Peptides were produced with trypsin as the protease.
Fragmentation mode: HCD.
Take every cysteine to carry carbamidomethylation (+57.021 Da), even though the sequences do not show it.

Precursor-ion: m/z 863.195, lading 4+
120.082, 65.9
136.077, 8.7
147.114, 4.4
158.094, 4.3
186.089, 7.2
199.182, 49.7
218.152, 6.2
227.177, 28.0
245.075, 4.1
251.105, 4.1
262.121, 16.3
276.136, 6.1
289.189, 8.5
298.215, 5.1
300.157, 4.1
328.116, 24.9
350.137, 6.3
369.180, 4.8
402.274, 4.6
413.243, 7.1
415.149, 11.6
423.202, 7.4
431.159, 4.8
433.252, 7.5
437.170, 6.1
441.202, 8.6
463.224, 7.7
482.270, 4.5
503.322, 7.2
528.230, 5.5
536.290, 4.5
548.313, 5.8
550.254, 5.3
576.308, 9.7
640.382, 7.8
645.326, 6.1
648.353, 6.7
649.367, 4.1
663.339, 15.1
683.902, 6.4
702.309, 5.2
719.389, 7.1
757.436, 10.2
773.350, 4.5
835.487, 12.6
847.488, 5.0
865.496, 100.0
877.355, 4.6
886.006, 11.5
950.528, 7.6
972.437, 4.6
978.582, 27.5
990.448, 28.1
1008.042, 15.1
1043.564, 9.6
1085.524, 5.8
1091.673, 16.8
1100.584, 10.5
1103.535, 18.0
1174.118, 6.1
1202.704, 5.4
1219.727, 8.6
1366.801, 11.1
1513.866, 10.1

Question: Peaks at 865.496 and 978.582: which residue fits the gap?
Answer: Spacing 113.086 -> leucine or isoleucine (L/I), residue mass 113.084.

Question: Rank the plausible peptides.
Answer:
  LIADYSPDDIFNADETGVFFQLLPQHTLAAK (99%)

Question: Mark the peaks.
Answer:
ion	m/z
y1	147.114
y2	218.152
y3	289.189
y4	402.274
y5	503.322
y6	640.382
y8	865.496
y8^2	433.252
y9	978.582
y10	1091.673
y11	1219.727
y12	1366.801
y12^2	683.902
y13	1513.866
y13^2	757.436
y15^2	835.487
y16^2	886.006
y17^2	950.528
y18^2	1008.042
y19^2	1043.564
y20^2	1100.584
y21^2	1174.118
b2	227.177
b3	298.215
b4	413.243
b5	576.308
b6	663.339
b9	990.448
b10	1103.535
y8-18	847.488
y11-17	1202.704
b6-18	645.326
b9-18	972.437
b10-18	1085.524
a2	199.182
a5	548.313
int NA-28	158.094
int NA	186.089
int YS	251.105
int FN	262.121
int FQ	276.136
int IAD	300.157
int PDD	328.116
int ADY	350.137
int SPDD	415.149
int ADYS	437.170
int PDDI	441.202
int IADY	463.224
int FFQL	536.290
int PQHTLA	648.353
imm F	120.082
imm Y	136.077